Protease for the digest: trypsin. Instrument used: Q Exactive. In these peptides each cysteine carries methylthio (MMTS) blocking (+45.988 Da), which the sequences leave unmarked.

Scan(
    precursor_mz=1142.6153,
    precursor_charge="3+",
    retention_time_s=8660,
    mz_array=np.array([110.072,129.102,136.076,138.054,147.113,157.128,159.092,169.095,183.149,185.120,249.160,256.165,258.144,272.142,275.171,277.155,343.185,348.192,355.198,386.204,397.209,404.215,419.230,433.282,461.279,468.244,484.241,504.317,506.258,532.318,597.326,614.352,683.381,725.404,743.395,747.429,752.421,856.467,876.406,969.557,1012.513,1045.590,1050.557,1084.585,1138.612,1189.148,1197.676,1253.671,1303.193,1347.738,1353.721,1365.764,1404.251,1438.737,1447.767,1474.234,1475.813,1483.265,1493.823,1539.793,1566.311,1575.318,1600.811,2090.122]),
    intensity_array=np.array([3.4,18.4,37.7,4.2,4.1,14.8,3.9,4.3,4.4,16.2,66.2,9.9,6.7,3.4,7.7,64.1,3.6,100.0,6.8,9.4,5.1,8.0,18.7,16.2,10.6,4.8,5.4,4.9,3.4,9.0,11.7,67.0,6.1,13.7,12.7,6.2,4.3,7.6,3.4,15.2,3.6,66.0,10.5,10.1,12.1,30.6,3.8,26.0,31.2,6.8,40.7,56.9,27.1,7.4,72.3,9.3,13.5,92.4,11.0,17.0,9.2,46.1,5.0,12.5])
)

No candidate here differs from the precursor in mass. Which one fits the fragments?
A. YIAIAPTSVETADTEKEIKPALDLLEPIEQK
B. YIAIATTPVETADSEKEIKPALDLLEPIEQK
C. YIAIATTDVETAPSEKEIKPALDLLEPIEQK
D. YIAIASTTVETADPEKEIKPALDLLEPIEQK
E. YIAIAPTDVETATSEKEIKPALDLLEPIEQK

Answer: D
Totals of matched b and y ions: 19 for A, 19 for B, 19 for C, 25 for D and 19 for E.

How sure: 0.99
Fragment assignments: y1 147.113 | y2 275.171 | y3 404.215 | y5 614.352 | y6 743.395 | y7 856.467 | y8 969.557 | y9 1084.585 | y10 1197.676 | y12 1365.764 | y12^2 683.381 | y13^2 747.429 | y18^2 1045.590 | y20^2 1138.612 | y21^2 1189.148 | y22^2 1253.671 | y23^2 1303.193 | y24^2 1353.721 | y25^2 1404.251 | y26^2 1447.767 | y27^2 1483.265 | b2 277.155 | b3 348.192 | b4 461.279 | b5 532.318 | y1-H2O 129.102 | y2-NH3 258.144 | y3-H2O 386.204 | y5-NH3 597.326 | y12-H2O 1347.738 | a2 249.160 | a4 433.282 | a5 504.317 | internal AIA 256.165 | internal PEK 355.198 | internal PALD 397.209 | internal PIEQ 468.244 | internal PEKE 484.241 | Y immonium 136.076